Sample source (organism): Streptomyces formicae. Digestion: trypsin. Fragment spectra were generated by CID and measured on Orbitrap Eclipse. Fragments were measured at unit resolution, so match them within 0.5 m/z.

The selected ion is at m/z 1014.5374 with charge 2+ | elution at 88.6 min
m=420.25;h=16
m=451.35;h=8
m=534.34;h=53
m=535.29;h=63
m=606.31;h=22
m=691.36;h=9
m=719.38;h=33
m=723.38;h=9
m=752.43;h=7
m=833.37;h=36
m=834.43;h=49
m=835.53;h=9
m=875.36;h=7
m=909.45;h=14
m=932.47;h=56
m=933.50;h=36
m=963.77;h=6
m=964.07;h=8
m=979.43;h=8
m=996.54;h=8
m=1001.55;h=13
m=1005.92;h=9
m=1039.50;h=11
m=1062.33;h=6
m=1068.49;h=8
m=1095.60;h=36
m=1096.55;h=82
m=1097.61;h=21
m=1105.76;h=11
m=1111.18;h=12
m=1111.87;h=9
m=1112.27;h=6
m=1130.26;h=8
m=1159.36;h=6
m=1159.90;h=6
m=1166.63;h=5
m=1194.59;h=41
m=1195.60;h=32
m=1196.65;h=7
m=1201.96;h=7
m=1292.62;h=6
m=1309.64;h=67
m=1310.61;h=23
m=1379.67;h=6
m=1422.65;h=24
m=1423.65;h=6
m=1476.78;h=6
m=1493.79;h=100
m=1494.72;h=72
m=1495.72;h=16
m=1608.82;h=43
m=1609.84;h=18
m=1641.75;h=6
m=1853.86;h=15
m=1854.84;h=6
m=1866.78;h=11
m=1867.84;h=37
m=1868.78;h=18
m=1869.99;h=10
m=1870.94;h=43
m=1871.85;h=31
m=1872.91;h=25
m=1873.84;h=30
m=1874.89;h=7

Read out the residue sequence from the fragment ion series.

Precursor neutral mass is 2027.060 Da (m/z 1014.5374, charge state 2+).

The y-ion series, read from the C-terminus, with a start of 19.018 (water plus a proton):
y? 534.34: +515.32 = a gap, left open
y? 834.43: +300.09 = a gap consistent with H + Y, or N + W
y? 933.50: +99.07 = V
y? 1096.55: +163.05 = Y
y? 1195.60: +99.05 = V
y? 1309.64: +114.04 = N
y? 1422.65: +113.01 = L/I
y? 1493.79: +71.14 = A
y? 1608.82: +115.03 = D
From the last y ion to the whole peptide (MH+): 419.25 = D with the terminal +304.21

The b series is read from the N-terminus and starts from a proton (1.007):
b1 420.25: +419.24 = D with the terminal +304.21
b2 535.29: +115.04 = D
b3 606.31: +71.02 = A
b4 719.38: +113.07 = L/I
b5 833.37: +113.99 = N
b6 932.47: +99.10 = V
b7 1095.60: +163.13 = Y
b8 1194.59: +98.99 = V
b10 1379.67: +185.08 = a gap consistent with A + N, or G + Q
b12 1641.75: +262.08 = a gap consistent with D + F, or D + M(+15.99), or M + M, or V + Y
b14 1853.86: +212.11 = a gap consistent with D + P, or L/I + V
Going from the last b ion to the whole peptide (MH+ minus water): 156.20 = R

b 1379.67 plus y 534.34 differs from the neutral mass plus two protons by 115.06 = D
b 1641.75 plus y 534.34 differs from the neutral mass plus two protons by 147.02 = F

Reading, N- to C-terminus: [+304.2071]-DDALNVYV<gap 185.08>DF<gap 212.11>R (unresolved stretches are given as masses). Leu and Ile weigh the same, so both are written L.

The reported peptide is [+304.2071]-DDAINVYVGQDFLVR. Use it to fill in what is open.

- GQ: calculated 185.080, observed 185.08
- LV: calculated 212.152, observed 212.11
The whole peptide comes to 2027.065 Da, against 2027.060 measured.

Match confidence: confident
Fragment matches:
420.25 b1
534.34 y4
535.29 b2
606.31 b3
691.36 a4
719.38 b4
833.37 b5
834.43 y7
835.53 y7 isotope
932.47 b6
933.50 y8
1095.60 b7
1096.55 y9
1097.61 y9 isotope
1166.63 a8
1194.59 b8
1195.60 y10
1196.65 y10 isotope
1292.62 y11-NH3
1309.64 y11
1310.61 y11 isotope
1379.67 b10
1422.65 y12
1423.65 y12 isotope
1493.79 y13
1608.82 y14
1609.84 y14 isotope
1641.75 b12
1853.86 b14
1854.84 b14 isotope